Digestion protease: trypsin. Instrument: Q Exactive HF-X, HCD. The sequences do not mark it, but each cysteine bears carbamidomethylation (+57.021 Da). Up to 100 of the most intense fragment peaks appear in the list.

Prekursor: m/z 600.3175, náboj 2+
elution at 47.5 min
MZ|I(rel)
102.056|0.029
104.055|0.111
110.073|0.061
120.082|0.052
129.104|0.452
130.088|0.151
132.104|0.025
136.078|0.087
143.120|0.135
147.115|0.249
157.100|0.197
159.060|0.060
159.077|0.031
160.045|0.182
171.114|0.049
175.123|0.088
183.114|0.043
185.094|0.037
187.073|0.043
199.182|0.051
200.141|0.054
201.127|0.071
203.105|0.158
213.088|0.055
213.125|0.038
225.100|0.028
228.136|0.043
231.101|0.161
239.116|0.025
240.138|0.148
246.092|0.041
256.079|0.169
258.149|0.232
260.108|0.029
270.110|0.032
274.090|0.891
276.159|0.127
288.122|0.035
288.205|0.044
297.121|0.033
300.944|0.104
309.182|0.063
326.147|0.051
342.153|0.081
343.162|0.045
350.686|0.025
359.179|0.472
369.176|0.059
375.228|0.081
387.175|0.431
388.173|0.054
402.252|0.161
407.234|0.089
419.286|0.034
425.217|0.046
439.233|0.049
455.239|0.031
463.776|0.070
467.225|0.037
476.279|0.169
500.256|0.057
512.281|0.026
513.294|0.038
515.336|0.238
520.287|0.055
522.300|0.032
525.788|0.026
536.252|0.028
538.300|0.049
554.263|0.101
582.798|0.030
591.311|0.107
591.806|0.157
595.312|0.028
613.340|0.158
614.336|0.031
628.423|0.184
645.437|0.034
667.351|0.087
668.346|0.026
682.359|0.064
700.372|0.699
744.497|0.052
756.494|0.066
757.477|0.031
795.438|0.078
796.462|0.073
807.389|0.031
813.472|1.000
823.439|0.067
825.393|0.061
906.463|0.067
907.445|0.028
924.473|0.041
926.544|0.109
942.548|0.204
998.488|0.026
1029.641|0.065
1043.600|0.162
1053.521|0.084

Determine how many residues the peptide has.
10 residues in total.

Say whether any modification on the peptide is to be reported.
Yes. Present: formylation on the N-terminus.

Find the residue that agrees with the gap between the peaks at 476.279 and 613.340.
They sit 137.061 apart, and that matches histidine (H) (residue mass 137.059).

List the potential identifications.
(fo)-MNIISHTVEK
P(correct): 90%

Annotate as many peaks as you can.
102.06,E immonium
104.06,M immonium
110.07,H immonium
129.10,y1-H2O
130.09,y1-NH3
147.12,y1
160.05,b1
183.11,int IS-H2O
200.14,int NI-CO
201.13,int IS
225.10,int SH
228.14,int NI
239.12,int HT
246.09,a2
256.08,b2-H2O
258.15,y2-H2O
274.09,b2
276.16,y2
350.69,y6^2
359.18,a3
375.23,y3
387.18,b3
407.23,y7^2
425.22,int SHTV
439.23,int ISHT
463.78,y8^2
476.28,y4
500.26,b4
512.28,y9-NH3^2
591.31,parent-H2O^2
591.81,parent-NH3^2
613.34,y5
682.36,y6-H2O
700.37,y6
807.39,b7-H2O
906.46,b8-H2O
907.45,b8-NH3
924.47,b8
926.54,y8
1053.52,b9

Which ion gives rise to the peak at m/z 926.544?
At m/z 926.544 the ion is y8, which denotes the last 8 residues (IISHTVEK), charge 1+.